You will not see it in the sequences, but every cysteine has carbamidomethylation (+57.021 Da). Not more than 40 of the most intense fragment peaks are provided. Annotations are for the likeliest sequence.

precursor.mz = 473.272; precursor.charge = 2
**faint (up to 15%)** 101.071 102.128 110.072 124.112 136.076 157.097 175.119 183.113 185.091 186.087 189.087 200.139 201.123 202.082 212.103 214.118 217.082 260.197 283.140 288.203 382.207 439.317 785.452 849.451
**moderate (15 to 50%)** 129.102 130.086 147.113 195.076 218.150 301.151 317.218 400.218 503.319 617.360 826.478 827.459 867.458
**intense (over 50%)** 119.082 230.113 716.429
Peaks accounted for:
101.071  Imm-Q
129.102  y_1-H2O
130.086  y_1-NH3
147.113  y_1
200.139  y_2-H2O
201.123  y_2-NH3
202.082  internal NS
212.103  b_2-H2O
214.118  internal VN
218.150  y_2
230.113  b_2
283.140  internal VNS-H2O
301.151  internal VNS
317.218  y_3
400.218  internal VNSV
503.319  y_5
617.360  y_6
716.429  y_7
826.478  y_8-H2O
827.459  y_8-NH3
Leading candidate: TQVNSVVAK
Confidence: 99%
Mods: none
Calculated mass: 944.5291 Da
Cleavages seen: 6 of 8
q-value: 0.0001
Protein's organism: Danio rerio
Precursor neutral mass: 944.529 Da
Order not shown by the fragments: T1-Q2, S5-V6

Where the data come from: Sample: Danio rerio. The protease used was trypsin. Instrument: Q Exactive. Fragments with a clear isotope pattern were recalculated as singly charged ions.